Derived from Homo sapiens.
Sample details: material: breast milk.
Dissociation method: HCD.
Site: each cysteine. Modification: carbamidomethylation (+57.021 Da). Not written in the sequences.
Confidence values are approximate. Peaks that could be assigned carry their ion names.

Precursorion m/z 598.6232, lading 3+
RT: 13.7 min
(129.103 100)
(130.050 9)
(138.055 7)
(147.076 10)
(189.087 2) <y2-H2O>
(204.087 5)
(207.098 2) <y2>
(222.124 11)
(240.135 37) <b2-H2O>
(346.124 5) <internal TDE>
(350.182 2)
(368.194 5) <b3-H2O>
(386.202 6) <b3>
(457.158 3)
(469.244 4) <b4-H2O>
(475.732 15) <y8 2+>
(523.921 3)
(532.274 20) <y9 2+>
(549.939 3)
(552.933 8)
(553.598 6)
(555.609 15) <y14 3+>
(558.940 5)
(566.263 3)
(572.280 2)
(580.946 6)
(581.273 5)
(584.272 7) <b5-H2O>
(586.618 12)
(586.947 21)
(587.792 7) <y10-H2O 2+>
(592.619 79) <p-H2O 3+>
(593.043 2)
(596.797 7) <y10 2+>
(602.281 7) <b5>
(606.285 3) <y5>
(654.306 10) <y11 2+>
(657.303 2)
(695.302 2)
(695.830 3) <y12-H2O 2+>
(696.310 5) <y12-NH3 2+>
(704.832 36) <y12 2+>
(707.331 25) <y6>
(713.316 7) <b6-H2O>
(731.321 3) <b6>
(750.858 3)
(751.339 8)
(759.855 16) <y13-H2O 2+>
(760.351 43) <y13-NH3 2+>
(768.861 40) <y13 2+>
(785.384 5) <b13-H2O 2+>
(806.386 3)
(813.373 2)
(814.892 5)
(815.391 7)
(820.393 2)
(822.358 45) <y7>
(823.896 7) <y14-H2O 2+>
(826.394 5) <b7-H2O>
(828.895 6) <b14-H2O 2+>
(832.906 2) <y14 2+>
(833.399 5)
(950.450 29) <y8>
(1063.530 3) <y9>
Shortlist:
1. EKQTDEIKDTRNEST (confident, 99%)
PTMs: none
Calculated monoisotopic mass: 1792.8439 Da
Precursor error: +2.2 ppm
Precursor neutral mass: 1792.848 Da
Order not shown by the fragments: R11-E13, S14-T15